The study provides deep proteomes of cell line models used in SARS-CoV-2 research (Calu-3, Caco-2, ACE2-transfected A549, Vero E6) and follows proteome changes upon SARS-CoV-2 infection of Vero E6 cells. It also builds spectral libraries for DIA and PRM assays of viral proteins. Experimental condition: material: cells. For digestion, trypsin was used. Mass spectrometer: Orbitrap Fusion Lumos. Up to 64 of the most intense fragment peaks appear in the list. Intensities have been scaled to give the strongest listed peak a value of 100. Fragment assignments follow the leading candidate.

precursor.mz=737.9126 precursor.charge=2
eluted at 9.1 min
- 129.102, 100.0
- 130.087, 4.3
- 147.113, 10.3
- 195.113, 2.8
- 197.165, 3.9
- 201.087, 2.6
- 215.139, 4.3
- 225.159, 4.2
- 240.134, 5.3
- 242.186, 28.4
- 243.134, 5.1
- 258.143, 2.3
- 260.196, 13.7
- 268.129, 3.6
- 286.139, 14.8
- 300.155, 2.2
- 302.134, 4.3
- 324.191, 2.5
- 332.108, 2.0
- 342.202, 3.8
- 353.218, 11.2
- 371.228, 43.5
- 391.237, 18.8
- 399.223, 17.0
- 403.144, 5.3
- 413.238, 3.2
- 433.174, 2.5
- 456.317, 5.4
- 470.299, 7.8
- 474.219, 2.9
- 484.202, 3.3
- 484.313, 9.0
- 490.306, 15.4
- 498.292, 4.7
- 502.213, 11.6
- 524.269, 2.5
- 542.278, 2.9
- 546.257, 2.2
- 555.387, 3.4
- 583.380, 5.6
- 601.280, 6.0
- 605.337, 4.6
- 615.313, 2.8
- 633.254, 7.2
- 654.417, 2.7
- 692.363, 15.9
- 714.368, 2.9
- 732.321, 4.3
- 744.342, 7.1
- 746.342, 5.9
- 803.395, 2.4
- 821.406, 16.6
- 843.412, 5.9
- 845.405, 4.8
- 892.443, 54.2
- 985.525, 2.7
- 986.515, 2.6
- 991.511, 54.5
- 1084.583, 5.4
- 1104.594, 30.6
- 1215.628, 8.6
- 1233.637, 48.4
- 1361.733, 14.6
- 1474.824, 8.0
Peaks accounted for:
147.113  y1 +K
260.196  y2 +L
391.237  y3 +M
490.306  y4 +V
605.337  y5 +D
692.363  y6 +S
821.406  y7 +E
892.443  y8 +A
991.511  y9 +V
1104.594  y10 +I
1233.637  y11 +E
1361.733  y12 +K
242.186  b2 +LK
371.228  b3 +E
484.313  b4 +I
583.380  b5 +V
654.417  b6 +A
985.525  b9 +ESD
1084.583  b10 +V
1215.628  b11 +M
129.102  y1-H2O
130.087  y1-NH3
803.395  y7-H2O
225.159  b2-NH3
353.218  b3-H2O
456.317  a4
555.387  a5
1474.824  prec
201.087  int(AE)
215.139  int(EI-CO)
240.134  int(KE-H2O)
243.134  int(EI)
258.143  int(KE)
300.155  int(VAE)
302.134  int(SDV)
324.191  int(EIV-H2O)
332.108  int(ESD)
342.202  int(EIV)
403.144  int(AESD)
413.238  int(EIVA)
433.174  int(SDVM)
470.299  int(KEIV)
Suggested sequence: LKEIVAESDVMLK
Assignment confidence: 99%
Mods: none; Theoretical neutral mass: 1473.8113 Da; Mass error: -0.4 ppm; Share of listed intensity explained: 83%; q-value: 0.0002; Precursor neutral mass: 1473.811 Da; Residues whose order the peaks leave open: none